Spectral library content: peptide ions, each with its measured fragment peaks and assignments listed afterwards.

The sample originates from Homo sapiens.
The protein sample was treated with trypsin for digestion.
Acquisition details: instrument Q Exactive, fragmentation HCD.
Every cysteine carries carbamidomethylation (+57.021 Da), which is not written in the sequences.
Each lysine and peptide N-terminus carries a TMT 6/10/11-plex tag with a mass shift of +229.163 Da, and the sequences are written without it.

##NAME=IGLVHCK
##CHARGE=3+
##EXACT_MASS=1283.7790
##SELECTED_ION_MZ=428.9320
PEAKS
• 513.361(999) b3
• 230.170(908) intact tag
• 536.307(869) y2
• 400.276(647) b2
• 376.276(578) y1
• 612.428(436) b4
• 248.181(390)
• 485.365(354) a3
• 337.186(212) y3++
• 359.028(203)
• 584.434(167) a4
• 673.365(163) y3
• 150.118(138)
• 343.254(121) b1
• 315.259(95) a1
• 120.081(86)
• 188.160(74)
• 345.197(70)
• 155.093(57)
• 167.055(55)
• 298.097(54) HC internal
• 263.191(52)
• 175.119(52)
• 195.077(46)
• 176.160(40)
• 229.166(37)
• 375.274(36)
• 186.153(36)
• 249.098(33)
• 136.076(33)
• 365.239(32)
• 184.629(31)
• 446.230(31)
• 173.150(30)
• 166.061(30)
• 519.280(29) y2-NH3
• 257.171(29)
• 133.043(28) Imm-C(cam)
• 237.134(28) VH internal
• 407.905(28)
• 535.304(28)
• 523.345(28)
• 660.405(27)
• 277.195(27)
• 208.953(26)
• 461.179(26)
• 399.272(25)
• 611.426(24)
• 458.280(24)
• 375.247(24) b5++
• 701.411(23)
• 331.254(23)
• 386.261(23)
• 431.284(21)
• 349.210(21)
• 538.305(21)
• 312.688(20)
• 378.182(20)
• 414.255(20)
• 464.267(20)
• 382.188(20)
• 512.378(20)
• 372.281(19) a2
• 316.108(19)
END
Assignment confidence: high